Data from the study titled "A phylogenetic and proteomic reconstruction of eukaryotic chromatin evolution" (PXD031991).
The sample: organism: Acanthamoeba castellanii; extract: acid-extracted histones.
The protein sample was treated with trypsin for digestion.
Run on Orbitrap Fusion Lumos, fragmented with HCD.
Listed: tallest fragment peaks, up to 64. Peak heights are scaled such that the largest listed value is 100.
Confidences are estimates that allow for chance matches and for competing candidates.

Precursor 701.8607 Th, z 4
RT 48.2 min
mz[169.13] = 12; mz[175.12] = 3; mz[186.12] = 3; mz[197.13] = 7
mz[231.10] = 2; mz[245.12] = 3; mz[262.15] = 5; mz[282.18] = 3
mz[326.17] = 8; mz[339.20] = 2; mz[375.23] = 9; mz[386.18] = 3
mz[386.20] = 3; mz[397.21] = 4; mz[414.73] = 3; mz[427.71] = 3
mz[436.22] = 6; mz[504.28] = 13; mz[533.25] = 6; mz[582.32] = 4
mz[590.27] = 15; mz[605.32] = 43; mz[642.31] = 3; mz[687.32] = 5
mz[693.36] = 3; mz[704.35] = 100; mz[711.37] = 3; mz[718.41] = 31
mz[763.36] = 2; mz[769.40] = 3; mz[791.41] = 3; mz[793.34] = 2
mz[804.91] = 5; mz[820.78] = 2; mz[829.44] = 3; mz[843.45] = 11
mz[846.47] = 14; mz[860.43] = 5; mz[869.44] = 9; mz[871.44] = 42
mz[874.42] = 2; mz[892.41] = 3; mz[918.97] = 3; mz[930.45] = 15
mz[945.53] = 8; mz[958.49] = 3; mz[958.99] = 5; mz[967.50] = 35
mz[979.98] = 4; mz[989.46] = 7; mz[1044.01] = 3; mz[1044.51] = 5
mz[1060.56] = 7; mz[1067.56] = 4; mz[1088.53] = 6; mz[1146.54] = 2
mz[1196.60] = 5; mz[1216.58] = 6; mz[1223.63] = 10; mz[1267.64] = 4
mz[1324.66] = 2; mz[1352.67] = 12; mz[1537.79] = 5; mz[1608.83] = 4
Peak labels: 175.12 is y1 +R, 262.15 is y2 +S, 375.23 is y3 +I, 504.28 is y4 +E, 605.32 is y5 +T, 718.41 is y6 +I, 846.47 is y7 +Q, 945.53 is y8 +V, 1060.56 is y9 +D, 1223.63 is y10 +Y, 1352.67 is y11 +E, 1537.79 is y13 +GK, 769.40 is y13²⁺, 1608.83 is y14 +A, 804.91 is y14²⁺, 869.44 is y15²⁺ +E, 918.97 is y16²⁺ +V, 967.50 is y17²⁺ +P, 386.18 is b3 +RDN, 533.25 is b4 +F, 590.27 is b5 +G, 687.32 is b6 +P, 871.44 is b7 +K(+56.03), 436.22 is b7²⁺, 1067.56 is b9 +PV, 1196.60 is b10 +E, 1267.64 is b11 +A, 1324.66 is b12 +G, 791.41 is b14²⁺ +KE, 930.45 is b16²⁺ +YD, 979.98 is b17²⁺ +V, 1044.01 is b18²⁺ +Q, 245.12 is y2-NH3, 829.44 is y7-NH3, 414.73 is y7-H2O²⁺, 860.43 is y15-H2O²⁺, 958.49 is y17-H2O²⁺, 958.99 is y17-NH3²⁺, 427.71 is b7-NH3²⁺, 843.45 is a7, 169.13 is internal-PV-CO, 186.12 is internal-GK, 197.13 is internal-PV, 231.10 is internal-TE, 282.18 is internal-PK(+56.03), 326.17 is internal-PVE, 339.20 is internal-GPK(+56.03), 386.20 is internal-EAGK, 397.21 is internal-PVEA, 582.32 is internal-PVEAGK, 1044.51 is b18²⁺ iso1
Candidate sequences: {"RDNFGPK(+56.03)PVEAGKEYDVQITEISR": 0.90}
Modified residues: propionylation on K7
Elemental formula: C123H194N34O41
Monoisotopic mass: 2803.4141 Da
Backbone bonds with an ion: 21 of 23